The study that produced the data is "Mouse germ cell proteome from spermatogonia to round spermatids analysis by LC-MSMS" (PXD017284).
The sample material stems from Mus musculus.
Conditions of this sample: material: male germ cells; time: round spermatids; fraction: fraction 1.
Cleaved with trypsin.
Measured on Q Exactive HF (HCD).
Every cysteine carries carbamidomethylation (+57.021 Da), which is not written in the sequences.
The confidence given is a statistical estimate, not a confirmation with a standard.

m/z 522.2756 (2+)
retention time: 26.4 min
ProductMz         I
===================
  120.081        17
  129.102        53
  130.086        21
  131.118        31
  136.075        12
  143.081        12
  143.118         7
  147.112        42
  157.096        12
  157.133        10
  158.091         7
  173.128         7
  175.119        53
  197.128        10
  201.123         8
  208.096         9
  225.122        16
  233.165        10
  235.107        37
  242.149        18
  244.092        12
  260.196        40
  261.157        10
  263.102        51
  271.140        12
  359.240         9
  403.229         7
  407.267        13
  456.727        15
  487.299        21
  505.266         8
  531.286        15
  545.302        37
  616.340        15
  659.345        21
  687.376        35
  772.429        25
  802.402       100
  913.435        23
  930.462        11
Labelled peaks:
175.119: y1 +R
359.240: y3 +AL
487.299: y4 +Q
616.340: y5 +E
687.376: y6 +A
802.402: y7 +D
930.462: y8 +Q
242.149: b2 +LQ
158.091: y1-NH3
913.435: y8-NH3
456.727: y8-H2O 2+
225.122: b2-NH3
Peptide candidates:
1) LQDAEQALR 99%
PTMs: none
Elemental formula: C43H74N14O16
Mass error: -3.9 ppm
Explained intensity: 37%
Backbone bonds with an ion: 7 of 8
Measured neutral mass: 1042.537 Da
Likely interfering peptide: AAQLQQLDR, 2+, precursor 521.78. Ions: b2 143.081, b3 271.140, y3 403.229, y4 531.286, y5 659.345, y6 772.429